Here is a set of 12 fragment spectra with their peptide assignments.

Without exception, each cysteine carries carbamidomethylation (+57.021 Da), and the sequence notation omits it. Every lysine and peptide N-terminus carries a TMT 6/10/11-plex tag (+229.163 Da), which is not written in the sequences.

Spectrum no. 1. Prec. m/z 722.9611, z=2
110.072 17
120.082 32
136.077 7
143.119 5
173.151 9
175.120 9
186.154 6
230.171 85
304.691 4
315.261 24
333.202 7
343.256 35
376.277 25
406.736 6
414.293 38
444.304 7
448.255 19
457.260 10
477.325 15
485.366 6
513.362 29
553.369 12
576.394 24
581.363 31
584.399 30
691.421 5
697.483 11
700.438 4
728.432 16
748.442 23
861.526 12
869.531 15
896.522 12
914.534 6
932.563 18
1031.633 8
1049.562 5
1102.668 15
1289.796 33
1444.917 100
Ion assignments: 230.171 (tag ion); 315.261 (a1+); 343.256 (b1+); 376.277 (y1+); 414.293 (b2+); 477.325 (y2+); 485.366 (a3+); 513.362 (b3+); 576.394 (y3+); 584.399 (b4+); 691.421 (y4+); 697.483 (b5+); 748.442 (y5+); 861.526 (y6+); 869.531 (b7+); 932.563 (y7+); 1031.633 (y8+); 1102.668 (y9+); 1444.917 (prec+)
Suggested sequence: IAVAIGDVTK
Conf.: very strong, 99%
Other possibilities: nothing close
Error: +0.7 ppm
Backbone bonds with an ion: 9 of 9
Measured neutral mass: 1443.908 Da

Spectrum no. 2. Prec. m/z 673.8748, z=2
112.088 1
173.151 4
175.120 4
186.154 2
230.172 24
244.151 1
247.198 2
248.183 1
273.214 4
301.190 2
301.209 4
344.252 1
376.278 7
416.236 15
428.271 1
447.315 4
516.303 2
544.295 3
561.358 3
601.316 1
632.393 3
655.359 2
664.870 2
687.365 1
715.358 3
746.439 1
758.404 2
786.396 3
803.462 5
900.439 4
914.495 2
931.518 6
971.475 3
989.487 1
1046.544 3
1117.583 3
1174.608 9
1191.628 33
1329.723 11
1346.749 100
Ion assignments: 230.172 (tag ion); 273.214 (a1+); 301.209 (b1+); 376.278 (y1+); 416.236 (b2+); 447.315 (y2+); 516.303 (a3+); 544.295 (b3+); 561.358 (y3+); 601.316 (b4+); 632.393 (y4+); 664.870 (prec-H2O++); 687.365 (a5+); 715.358 (b5+); 746.439 (y5+); 758.404 (a6+); 786.396 (b6+); 803.462 (y6+); 900.439 (b7+); 914.495 (y7-NH3+); 931.518 (y7+); 971.475 (b8+); 1046.544 (y8+); 1346.749 (prec+)
Suggested sequence: ADQGNANAK
Conf.: very strong, 99%
Other possibilities: nothing close
Error: -0.4 ppm
Backbone bonds with an ion: 8 of 8
Measured neutral mass: 1345.735 Da

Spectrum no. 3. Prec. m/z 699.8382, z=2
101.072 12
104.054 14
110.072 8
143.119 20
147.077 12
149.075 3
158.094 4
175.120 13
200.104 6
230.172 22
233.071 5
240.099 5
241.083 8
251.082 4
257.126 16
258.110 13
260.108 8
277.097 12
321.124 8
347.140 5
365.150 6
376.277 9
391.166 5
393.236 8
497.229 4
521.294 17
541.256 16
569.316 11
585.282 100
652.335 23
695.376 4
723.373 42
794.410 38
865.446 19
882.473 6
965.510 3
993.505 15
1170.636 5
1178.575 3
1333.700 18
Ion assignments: 101.072 (Imm-Q); 104.054 (Imm-M); 147.077 (y1+); 230.172 (tag ion); 257.126 (y2-H2O+); 258.110 (y2-NH3+); 393.236 (b1+); 521.294 (b2+); 652.335 (b3+); 695.376 (a4+); 723.373 (b4+); 794.410 (b5+); 865.446 (b6+); 965.510 (a7+); 993.505 (b7+)
Suggested sequence: YQMAAAQMQQ
Conf.: very strong, 99%
Other possibilities: nothing close
Error: -1.1 ppm
Backbone bonds with an ion: 8 of 9
Measured neutral mass: 1397.662 Da

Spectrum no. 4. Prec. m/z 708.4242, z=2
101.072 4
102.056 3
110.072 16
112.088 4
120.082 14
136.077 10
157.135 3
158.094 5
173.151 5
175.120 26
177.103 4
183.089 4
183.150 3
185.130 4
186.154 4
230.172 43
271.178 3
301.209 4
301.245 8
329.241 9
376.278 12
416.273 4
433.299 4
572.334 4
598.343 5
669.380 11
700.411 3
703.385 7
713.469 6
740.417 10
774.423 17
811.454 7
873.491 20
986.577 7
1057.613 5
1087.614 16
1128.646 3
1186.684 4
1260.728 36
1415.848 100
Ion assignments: 102.056 (Imm-E); 112.088 (Imm-R-NH3); 158.094 (y1-NH3+); 175.120 (y1+); 230.172 (tag ion); 271.178 (y2-NH3+); 301.245 (a1+); 329.241 (b1+); 416.273 (b2+); 703.385 (b5+); 713.469 (y7+); 774.423 (b6+); 873.491 (b7+); 986.577 (b8+); 1057.613 (b9+); 1087.614 (y11+); 1128.646 (b10+); 1415.848 (prec+)
Suggested sequence: VSSAEAVLAALR
Conf.: very strong, 99%
Other possibilities: nothing close
Error: -0.6 ppm
Backbone bonds with an ion: 9 of 11
Measured neutral mass: 1414.834 Da

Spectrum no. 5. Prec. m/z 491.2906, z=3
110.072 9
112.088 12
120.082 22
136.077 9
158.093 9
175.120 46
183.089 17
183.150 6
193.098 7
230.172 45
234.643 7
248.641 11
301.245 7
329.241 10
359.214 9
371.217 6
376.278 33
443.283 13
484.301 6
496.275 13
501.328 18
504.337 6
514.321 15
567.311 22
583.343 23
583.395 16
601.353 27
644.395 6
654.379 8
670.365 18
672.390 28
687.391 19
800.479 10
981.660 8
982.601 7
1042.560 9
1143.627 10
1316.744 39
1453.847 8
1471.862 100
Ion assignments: 112.088 (Imm-R-NH3); 158.093 (y1-NH3+); 175.120 (y1+); 230.172 (tag ion); 301.245 (a1+); 329.241 (b1+); 371.217 (y3-NH3+); 443.283 (b2+); 484.301 (y4-NH3+); 501.328 (y4+); 514.321 (b3+); 583.343 (b4-H2O+); 601.353 (b4+); 644.395 (a5+); 654.379 (b5-H2O+); 670.365 (y6-NH3+); 672.390 (b5+); 687.391 (y6+); 800.479 (y7+); 1143.627 (y11+); 1471.862 (prec+)
Suggested sequence: VNASALGELGRR
Conf.: very strong, 99%
Other possibilities: nothing close
Error: +2.0 ppm
Backbone bonds with an ion: 8 of 11
Measured neutral mass: 1470.850 Da

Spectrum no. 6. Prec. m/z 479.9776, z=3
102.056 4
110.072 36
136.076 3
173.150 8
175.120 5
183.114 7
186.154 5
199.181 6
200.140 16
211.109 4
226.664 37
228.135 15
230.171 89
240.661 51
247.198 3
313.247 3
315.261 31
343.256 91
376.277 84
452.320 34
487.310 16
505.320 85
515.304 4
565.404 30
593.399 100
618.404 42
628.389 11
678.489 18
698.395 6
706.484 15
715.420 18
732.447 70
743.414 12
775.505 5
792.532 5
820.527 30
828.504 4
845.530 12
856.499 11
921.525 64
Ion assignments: 102.056 (Imm-E); 110.072 (Imm-H); 200.140 (internal IN-CO); 228.135 (internal IN); 230.171 (tag ion); 240.661 (b2++); 315.261 (a1+); 343.256 (b1+); 376.277 (y1+); 452.320 (a2+); 487.310 (y2-H2O+); 505.320 (y2+); 565.404 (a3+); 593.399 (b3+); 618.404 (y3+); 678.489 (a4+); 706.484 (b4+); 715.420 (y4-NH3+); 732.447 (y4+); 792.532 (a5+); 820.527 (b5+); 828.504 (y5-NH3+); 845.530 (y5+)
Suggested sequence: IHIINLEK
Conf.: very strong, 99%
Other possibilities: nothing close
Error: -0.8 ppm
Backbone bonds with an ion: 7 of 7
Measured neutral mass: 1436.911 Da

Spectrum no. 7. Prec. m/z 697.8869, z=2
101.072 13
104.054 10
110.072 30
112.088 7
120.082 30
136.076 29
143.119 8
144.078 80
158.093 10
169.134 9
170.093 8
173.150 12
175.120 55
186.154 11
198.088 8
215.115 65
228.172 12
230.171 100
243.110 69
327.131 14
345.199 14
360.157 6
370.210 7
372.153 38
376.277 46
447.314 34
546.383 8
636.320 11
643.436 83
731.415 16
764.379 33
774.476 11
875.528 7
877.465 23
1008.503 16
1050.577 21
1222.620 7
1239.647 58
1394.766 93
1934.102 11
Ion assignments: 101.072 (Imm-Q); 104.054 (Imm-M); 112.088 (Imm-R-NH3); 136.076 (Imm-Y); 158.093 (y1-NH3+); 175.120 (y1+); 230.171 (tag ion); 345.199 (b1+); 636.320 (b3+); 764.379 (b4+); 877.465 (b5+); 1008.503 (b6+); 1050.577 (y8+); 1394.766 (prec+)
Suggested sequence: DYQQLMIVR
Conf.: very strong, 99%
Other possibilities: nothing close
Error: +0.1 ppm
Backbone bonds with an ion: 6 of 8
Measured neutral mass: 1393.759 Da

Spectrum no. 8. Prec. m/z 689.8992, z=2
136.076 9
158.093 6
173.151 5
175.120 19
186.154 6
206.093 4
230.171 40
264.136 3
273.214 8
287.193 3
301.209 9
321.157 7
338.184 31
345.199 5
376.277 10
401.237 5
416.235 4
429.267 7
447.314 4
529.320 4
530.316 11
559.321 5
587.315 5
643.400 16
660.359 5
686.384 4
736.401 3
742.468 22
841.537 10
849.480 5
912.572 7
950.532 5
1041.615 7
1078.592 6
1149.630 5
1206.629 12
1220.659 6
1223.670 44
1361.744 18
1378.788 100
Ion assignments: 136.076 (Imm-Y); 158.093 (y1-NH3+); 175.120 (y1+); 230.171 (tag ion); 273.214 (a1+); 301.209 (b1+); 321.157 (y2-NH3+); 338.184 (y2+); 429.267 (b2+); 530.316 (b3+); 643.400 (b4+); 736.401 (y6+); 742.468 (b5+); 841.537 (b6+); 849.480 (y7+); 912.572 (b7+); 950.532 (y8+); 1041.615 (b8+); 1078.592 (y9+); 1378.788 (prec+)
Suggested sequence: AQTIVVAEYR
Conf.: very strong, 99%
Other possibilities: nothing close
Error: +1.4 ppm
Backbone bonds with an ion: 9 of 9
Measured neutral mass: 1377.784 Da

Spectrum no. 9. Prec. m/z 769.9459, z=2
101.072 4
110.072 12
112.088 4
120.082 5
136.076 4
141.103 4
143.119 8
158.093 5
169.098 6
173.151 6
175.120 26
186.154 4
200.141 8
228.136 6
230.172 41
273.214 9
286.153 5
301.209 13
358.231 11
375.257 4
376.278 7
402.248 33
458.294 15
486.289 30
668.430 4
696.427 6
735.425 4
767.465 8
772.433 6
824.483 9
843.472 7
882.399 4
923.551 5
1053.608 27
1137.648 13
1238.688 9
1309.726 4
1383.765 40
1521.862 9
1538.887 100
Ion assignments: 101.072 (Imm-Q); 112.088 (Imm-R-NH3); 158.093 (y1-NH3+); 175.120 (y1+); 200.141 (internal VQ-CO); 228.136 (internal VQ); 230.172 (tag ion); 273.214 (a1+); 286.153 (y2-NH3+); 301.209 (b1+); 358.231 (b2+); 402.248 (y3+); 458.294 (a3+); 486.289 (b3+); 668.430 (a5+); 696.427 (b5+); 767.465 (b6+); 772.433 (y7+); 824.483 (b7+); 843.472 (y8+); 923.551 (b8+); 1053.608 (y10+); 1137.648 (b10+); 1238.688 (y12+); 1538.887 (prec+)
Suggested sequence: AGQPIAGVVDVQR
Conf.: very strong, 99%
Other possibilities: nothing close
Error: -0.4 ppm
Backbone bonds with an ion: 9 of 12
Measured neutral mass: 1537.877 Da

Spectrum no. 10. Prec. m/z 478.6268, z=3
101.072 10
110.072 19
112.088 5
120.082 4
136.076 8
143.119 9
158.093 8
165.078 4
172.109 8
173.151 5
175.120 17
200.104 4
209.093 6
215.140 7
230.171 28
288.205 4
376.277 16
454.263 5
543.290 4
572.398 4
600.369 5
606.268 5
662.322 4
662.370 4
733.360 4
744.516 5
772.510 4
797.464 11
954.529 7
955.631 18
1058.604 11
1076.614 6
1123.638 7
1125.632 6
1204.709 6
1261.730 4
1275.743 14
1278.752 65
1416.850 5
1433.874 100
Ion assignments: 101.072 (Imm-Q); 230.171 (tag ion); 376.277 (y1+); 662.370 (y5+); 744.516 (a3+); 772.510 (b3+); 1058.604 (b7+); 1433.874 (prec+)
Suggested sequence: KGQGGGDK
Conf.: strong, 90%
Other possibilities: nothing close
Error: -1.5 ppm
Backbone bonds with an ion: 2 of 7
Measured neutral mass: 1432.859 Da

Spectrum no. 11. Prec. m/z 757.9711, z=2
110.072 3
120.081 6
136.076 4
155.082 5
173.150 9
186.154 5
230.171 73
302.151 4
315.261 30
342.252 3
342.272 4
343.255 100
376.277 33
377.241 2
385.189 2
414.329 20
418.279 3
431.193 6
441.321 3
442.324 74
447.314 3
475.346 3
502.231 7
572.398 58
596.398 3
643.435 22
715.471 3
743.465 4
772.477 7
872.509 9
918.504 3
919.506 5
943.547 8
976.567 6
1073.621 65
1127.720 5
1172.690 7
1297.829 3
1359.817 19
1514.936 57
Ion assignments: 120.081 (Imm-F); 155.082 (internal PG); 230.171 (tag ion); 302.151 (internal PGF); 315.261 (a1+); 343.255 (b1+); 376.277 (y1+); 414.329 (a2+); 431.193 (internal PGFE); 442.324 (b2+); 475.346 (y2+); 502.231 (internal PGFEA); 572.398 (y3+); 596.398 (b4+); 643.435 (y4+); 715.471 (a5+); 743.465 (b5+); 772.477 (y5+); 872.509 (b6+); 943.547 (b7+); 976.567 (y7+); 1073.621 (y8+); 1172.690 (y9+); 1514.936 (prec+)
Suggested sequence: LVPGFEAPVK
Conf.: very strong, 99%
Other possibilities: nothing close
Error: +0.2 ppm
Backbone bonds with an ion: 9 of 9
Measured neutral mass: 1513.928 Da

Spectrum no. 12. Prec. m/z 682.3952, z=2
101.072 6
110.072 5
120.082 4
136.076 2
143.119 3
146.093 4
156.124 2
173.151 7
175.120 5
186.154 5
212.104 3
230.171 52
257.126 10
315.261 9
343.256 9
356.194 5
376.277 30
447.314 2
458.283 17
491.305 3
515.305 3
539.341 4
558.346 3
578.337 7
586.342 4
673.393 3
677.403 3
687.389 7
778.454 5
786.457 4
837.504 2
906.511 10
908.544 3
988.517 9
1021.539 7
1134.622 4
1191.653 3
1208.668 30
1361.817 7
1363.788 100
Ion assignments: 230.171 (tag ion); 315.261 (a1+); 343.256 (b1+); 376.277 (y1+); 458.283 (b2+); 491.305 (y2+); 515.305 (b3+); 558.346 (a4+); 578.337 (y3+); 586.342 (b4+); 673.393 (prec-H2O++); 677.403 (y4+); 687.389 (b5+); 778.454 (y5+); 786.457 (b6+); 906.511 (y7+); 988.517 (b8+); 1021.539 (y8+); 1363.788 (prec+)
Suggested sequence: IDGATVSDK
Conf.: very strong, 99%
Other possibilities: nothing close
Error: -0.1 ppm
Backbone bonds with an ion: 8 of 8
Measured neutral mass: 1362.776 Da

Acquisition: Material from Cupriavidus necator H16 was analysed. Digestion was done with trypsin. The instrument was Q Exactive. Multiply charged fragments may be listed at their singly charged m/z, since the data were charge-deconvoluted.